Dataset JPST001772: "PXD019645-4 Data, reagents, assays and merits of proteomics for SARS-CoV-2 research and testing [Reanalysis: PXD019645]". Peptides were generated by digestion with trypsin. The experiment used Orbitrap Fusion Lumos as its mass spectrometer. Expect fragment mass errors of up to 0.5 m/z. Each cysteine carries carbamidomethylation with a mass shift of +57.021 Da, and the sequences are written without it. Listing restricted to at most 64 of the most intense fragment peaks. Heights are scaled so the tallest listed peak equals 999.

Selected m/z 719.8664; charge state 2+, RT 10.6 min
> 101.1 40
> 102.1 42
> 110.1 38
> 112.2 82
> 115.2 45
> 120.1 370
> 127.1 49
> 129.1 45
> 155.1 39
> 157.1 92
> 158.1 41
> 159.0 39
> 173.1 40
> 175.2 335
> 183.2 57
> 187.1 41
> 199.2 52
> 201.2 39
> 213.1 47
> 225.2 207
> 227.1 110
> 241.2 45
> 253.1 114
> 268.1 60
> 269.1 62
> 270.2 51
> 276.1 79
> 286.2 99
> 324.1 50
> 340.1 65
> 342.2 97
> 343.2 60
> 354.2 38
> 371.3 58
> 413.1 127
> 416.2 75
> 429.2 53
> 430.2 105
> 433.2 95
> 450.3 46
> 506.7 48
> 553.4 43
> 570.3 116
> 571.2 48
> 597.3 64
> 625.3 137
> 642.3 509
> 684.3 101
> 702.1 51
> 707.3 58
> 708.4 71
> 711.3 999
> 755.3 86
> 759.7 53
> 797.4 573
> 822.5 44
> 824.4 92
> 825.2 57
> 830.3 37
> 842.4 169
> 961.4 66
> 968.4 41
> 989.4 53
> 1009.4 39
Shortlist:
1) RLCPDISFFQR - almost certain, 99%
Modifications: only the fixed ones | Molecular formula: C64H99N19O17S | Precursor error: -0.3 ppm | Share of listed intensity explained: 65% | Cleavages seen: 7 of 10 | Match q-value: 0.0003 | Order not fixed by the main ion series: R1-L2, P4-D5, F9-Q10
Ions assigned: parent-H2O++ 711.3; y6 797.4; b5 642.3; F immonium 120.1; y1 175.2; b7 842.4; b5-NH3 625.3; b3-NH3 413.1; b2-NH3 253.1; b3 430.2; y5 684.3; y2-NH3 286.2; y3-NH3 433.2; y1-H2O 157.1; b7-H2O 824.4; b6 755.3; a8 961.4; y4 597.3; b7-H2O M+1 825.2; b8 989.4; b2 270.2; y3 450.3; a1 129.1; y8 1009.4